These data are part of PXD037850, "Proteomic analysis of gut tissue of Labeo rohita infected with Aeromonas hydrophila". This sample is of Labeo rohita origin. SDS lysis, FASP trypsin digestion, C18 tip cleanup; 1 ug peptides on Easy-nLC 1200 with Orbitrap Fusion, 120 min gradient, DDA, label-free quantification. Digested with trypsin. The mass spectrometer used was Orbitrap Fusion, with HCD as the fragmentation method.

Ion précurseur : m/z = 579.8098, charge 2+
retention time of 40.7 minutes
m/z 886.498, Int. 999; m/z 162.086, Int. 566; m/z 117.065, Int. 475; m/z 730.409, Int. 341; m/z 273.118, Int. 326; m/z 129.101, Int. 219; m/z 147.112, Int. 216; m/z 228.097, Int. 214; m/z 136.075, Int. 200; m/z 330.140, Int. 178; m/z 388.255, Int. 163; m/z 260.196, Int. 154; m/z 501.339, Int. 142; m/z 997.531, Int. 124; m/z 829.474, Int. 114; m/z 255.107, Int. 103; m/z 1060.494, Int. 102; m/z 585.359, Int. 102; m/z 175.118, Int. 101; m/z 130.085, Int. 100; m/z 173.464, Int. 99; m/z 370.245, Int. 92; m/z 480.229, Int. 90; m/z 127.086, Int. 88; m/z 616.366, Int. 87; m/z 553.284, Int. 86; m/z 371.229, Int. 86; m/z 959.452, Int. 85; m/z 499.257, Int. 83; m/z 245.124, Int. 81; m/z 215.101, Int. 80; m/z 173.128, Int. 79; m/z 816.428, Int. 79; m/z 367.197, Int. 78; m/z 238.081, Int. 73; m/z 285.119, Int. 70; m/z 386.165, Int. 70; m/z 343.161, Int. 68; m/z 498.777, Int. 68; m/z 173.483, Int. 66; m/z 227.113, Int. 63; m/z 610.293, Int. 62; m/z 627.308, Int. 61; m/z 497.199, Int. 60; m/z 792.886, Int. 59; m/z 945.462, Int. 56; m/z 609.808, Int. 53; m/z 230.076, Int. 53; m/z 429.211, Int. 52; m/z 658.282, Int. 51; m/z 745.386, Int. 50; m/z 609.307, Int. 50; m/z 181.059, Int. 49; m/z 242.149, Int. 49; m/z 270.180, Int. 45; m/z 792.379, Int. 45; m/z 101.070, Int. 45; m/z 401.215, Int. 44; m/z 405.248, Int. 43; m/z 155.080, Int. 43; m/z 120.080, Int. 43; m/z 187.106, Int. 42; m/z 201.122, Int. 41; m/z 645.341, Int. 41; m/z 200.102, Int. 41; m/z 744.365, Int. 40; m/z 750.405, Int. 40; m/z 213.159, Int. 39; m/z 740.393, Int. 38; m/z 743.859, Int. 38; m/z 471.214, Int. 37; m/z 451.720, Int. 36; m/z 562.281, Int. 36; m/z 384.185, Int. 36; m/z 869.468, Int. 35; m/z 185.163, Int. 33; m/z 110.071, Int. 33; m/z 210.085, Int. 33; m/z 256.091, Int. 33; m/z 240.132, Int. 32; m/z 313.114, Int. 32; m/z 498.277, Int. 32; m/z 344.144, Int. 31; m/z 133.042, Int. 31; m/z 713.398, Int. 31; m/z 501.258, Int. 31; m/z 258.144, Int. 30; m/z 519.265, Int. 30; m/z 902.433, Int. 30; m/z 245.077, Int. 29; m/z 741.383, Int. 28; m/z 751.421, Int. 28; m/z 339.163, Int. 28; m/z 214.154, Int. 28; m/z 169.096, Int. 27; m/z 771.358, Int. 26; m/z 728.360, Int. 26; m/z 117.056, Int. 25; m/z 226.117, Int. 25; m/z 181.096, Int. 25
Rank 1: (cam)-SQGVNDIQIK [70%]; else none of these [30%]
Precursor neutral mass: 1157.605 Da
Ion assignments: y(1) at 147.11 | y(2) at 260.20 | y(3) at 388.26 | y(4) at 501.34 | y(5) at 616.37 | y(6) at 730.41 | y(7) at 829.47 | y(8) at 886.50 | b(2) at 273.12 | b(3) at 330.14 | b(4) at 429.21 | b(6) at 658.28 | b(7) at 771.36 | y(1)-H2O at 129.10 | y(1)-NH3 at 130.09 | y(3)-H2O at 370.25 | y(3)-NH3 at 371.23 | y(8)-NH3 at 869.47 | y(9)-NH3 at 997.53 | y(9)-H2O^2 at 498.78 | b(2)-H2O at 255.11 | b(2)-NH3 at 256.09 | b(3)-NH3 at 313.11 | a(1) at 117.07 | a(2) at 245.12 | a(4) at 401.22 | int. IQ-CO at 214.15 | int. ND at 230.08 | int. IQ at 242.15 | int. NDI at 343.16 | int. GVND at 386.17 | imm Q at 101.07